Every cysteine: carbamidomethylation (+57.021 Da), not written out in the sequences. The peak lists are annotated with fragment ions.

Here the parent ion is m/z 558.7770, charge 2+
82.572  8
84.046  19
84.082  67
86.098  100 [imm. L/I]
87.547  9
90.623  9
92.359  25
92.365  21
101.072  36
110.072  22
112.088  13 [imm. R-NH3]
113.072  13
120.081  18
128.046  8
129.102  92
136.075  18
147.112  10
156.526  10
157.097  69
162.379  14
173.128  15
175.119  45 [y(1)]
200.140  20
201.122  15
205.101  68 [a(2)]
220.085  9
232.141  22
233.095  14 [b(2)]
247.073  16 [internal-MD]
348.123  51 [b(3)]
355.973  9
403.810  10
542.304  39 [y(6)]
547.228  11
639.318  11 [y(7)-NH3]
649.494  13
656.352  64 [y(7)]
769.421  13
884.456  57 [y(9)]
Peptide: TMDINGPAAAR (confident)
Mass error: +0.1 ppm; Explained intensity: 44%; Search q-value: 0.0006; Species: Salmo salar; Measured neutral mass: 1115.539 Da; Order not fixed by the main ion series: T1-M2, G6-A10

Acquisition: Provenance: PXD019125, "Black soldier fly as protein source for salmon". Organism: Salmo salar. Sample conditions: material: skin mucus; time: 7 weeks of feeding. The peptides result from digestion with trypsin. Instrument = Q Exactive; fragmentation = HCD.